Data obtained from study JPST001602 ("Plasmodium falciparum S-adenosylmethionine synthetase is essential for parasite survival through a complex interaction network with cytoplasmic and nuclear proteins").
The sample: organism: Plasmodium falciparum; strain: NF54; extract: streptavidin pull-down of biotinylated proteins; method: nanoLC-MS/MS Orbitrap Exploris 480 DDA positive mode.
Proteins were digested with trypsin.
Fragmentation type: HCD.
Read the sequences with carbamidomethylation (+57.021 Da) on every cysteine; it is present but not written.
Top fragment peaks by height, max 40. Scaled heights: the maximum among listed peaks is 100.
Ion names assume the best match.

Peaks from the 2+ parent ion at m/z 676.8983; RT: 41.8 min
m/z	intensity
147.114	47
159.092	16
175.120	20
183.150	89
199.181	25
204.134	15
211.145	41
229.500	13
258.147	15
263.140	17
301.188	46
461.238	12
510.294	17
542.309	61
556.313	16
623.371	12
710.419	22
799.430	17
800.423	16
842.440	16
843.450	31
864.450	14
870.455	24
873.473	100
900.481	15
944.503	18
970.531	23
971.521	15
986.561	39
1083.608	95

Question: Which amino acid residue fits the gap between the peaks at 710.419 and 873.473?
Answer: Peak-to-peak difference 163.054; matches tyrosine (Y), residue mass 163.063.

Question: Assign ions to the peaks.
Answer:
147.114	y1 +K
510.294	y4 +LSY
623.371	y5 +I
710.419	y6 +S
873.473	y7 +Y
986.561	y8 +L
1083.608	y9 +P
542.309	y9++
183.150	internal IP-CO
211.145	internal IP
461.238	internal PLYS

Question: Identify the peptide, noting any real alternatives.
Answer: VGIPLYSILSYK
Confidence: 99%